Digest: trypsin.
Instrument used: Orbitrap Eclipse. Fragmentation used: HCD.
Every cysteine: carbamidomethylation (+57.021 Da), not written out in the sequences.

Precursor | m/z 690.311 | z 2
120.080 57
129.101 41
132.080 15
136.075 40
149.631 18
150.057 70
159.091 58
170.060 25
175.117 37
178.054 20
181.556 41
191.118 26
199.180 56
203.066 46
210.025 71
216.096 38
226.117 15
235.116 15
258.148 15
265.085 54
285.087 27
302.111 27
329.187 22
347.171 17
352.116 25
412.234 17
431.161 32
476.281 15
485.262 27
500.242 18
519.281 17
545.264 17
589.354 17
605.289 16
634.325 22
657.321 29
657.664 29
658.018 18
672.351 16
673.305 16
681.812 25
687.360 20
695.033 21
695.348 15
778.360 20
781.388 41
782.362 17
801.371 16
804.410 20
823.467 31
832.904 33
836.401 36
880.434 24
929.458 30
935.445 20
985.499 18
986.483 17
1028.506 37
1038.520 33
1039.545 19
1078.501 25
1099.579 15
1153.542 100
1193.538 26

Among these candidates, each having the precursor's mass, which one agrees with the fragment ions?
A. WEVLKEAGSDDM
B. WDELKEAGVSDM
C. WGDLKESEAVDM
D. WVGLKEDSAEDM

B, i.e. WDELKEAGVSDM. Ion matches (b and y): 3 for A, 9 for B, 3 for C and 4 for D.

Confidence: near certain
Peaks accounted for: 150.06 -> y1+, 159.09 -> imm(W), 265.09 -> y2+, 302.11 -> b2+, 352.12 -> y3+, 431.16 -> b3+, 801.37 -> b6+, 1028.51 -> b9+, 1078.50 -> y10+, 1193.54 -> y11+